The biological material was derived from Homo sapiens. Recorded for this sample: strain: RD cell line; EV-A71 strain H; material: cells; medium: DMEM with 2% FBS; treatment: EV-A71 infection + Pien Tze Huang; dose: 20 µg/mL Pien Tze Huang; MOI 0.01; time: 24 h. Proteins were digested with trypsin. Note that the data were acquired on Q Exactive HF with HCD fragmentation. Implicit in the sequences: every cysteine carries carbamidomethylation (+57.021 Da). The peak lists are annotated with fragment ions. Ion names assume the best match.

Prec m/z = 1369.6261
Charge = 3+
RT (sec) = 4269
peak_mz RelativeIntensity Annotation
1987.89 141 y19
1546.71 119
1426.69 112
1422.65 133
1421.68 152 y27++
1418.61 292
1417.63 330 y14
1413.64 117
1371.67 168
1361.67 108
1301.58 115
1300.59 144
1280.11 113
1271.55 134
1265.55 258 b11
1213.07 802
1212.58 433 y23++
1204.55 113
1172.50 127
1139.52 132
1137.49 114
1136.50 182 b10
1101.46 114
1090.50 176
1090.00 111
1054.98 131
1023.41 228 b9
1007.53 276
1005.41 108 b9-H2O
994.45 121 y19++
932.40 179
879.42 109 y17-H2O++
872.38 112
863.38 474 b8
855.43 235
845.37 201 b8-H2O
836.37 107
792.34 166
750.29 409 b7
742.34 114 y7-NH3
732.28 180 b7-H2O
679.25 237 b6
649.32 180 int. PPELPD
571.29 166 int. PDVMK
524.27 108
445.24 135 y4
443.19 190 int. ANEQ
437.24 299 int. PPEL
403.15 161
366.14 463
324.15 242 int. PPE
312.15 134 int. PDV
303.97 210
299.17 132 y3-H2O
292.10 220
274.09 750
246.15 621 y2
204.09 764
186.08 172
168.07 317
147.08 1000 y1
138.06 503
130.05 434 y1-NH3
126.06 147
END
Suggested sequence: ADDTFEALCIEPFSSPPELPDVMKPQDSGSSANEQAVQ, very likely
Modifications: only the fixed ones
Formula: C175H268N44O66S2
Source protein: Elongin-B (ELOB, Q15370)
Taxon: Homo sapiens
Precursor neutral mass: 4105.856 Da
Order taken from the database: A1-E6, P12-S15, P16-L19, P20-K24, P25-E34, Q35-A36